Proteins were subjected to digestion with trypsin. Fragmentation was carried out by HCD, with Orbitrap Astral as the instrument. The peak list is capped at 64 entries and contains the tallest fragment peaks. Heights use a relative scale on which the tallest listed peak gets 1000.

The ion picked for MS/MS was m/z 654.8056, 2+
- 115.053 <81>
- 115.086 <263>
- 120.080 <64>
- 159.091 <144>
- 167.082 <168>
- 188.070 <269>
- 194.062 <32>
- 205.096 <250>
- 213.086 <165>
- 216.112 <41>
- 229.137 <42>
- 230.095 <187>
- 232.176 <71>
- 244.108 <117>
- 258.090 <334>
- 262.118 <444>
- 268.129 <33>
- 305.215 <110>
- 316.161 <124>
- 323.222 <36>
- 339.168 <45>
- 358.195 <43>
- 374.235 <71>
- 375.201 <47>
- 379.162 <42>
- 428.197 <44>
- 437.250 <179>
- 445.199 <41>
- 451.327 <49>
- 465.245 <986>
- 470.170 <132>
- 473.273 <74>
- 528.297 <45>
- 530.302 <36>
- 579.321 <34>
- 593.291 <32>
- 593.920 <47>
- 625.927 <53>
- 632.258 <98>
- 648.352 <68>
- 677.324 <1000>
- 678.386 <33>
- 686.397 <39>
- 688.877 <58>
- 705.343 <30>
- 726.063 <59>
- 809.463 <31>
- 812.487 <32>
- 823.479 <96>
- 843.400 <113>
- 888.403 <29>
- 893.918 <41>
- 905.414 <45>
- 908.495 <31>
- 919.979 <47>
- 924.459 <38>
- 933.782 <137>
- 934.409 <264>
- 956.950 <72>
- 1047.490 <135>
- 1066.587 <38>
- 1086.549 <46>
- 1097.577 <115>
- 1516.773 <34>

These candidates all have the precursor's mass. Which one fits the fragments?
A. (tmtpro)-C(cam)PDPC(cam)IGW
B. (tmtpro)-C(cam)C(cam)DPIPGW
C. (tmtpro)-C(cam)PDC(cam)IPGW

A ((tmtpro)-C(cam)PDPC(cam)IGW).

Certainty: 98%
Annotated peaks: 159.091 [W immonium]; 205.096 [y1]; 213.086 [PD internal]; 230.095 [PC(cam)-28 internal]; 244.108 [y2-18]; 258.090 [PC(cam) internal]; 262.118 [y2]; 305.215 [tag ion]; 375.201 [y3]; 428.197 [PC(cam)IG internal]; 437.250 [a1]; 465.245 [b1]; 470.170 [PDPC(cam) internal]; 677.324 [b3]; 934.409 [b5]; 1047.490 [b6]